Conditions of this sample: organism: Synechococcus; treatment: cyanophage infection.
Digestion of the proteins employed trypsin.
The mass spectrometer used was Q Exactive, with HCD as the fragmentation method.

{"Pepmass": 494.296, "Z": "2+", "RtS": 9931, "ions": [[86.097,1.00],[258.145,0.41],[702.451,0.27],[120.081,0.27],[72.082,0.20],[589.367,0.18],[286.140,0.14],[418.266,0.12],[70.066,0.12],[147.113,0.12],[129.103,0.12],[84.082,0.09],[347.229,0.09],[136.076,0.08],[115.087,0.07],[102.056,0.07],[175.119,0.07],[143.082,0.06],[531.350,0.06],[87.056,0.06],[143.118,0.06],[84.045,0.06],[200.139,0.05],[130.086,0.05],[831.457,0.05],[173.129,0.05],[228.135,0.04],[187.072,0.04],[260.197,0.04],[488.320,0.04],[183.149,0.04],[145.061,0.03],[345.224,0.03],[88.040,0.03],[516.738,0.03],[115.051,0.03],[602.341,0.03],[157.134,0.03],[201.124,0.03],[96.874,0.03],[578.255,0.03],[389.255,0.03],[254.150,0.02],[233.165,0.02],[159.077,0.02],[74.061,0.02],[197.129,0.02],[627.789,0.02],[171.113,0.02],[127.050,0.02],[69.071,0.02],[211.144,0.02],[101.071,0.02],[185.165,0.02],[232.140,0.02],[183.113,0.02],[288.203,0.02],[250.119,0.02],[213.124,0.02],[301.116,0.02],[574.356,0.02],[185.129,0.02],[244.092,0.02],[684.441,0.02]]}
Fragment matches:
mz,ion
175.12,y1
288.20,y2
389.26,y3
488.32,y4
589.37,y5
702.45,y6
286.14,b2
684.44,y6-H2O
145.06,a1
258.15,a2
173.13,internal TV-CO
183.11,internal TV-H2O
201.12,internal TV
72.08,imm V
74.06,imm T
86.10,imm L/I
88.04,imm D
Assignment: (+57.02)-DLLTVTLR 0.60; else D(+57.02)LLTVTLR 0.10
Measured neutral mass: 986.577 Da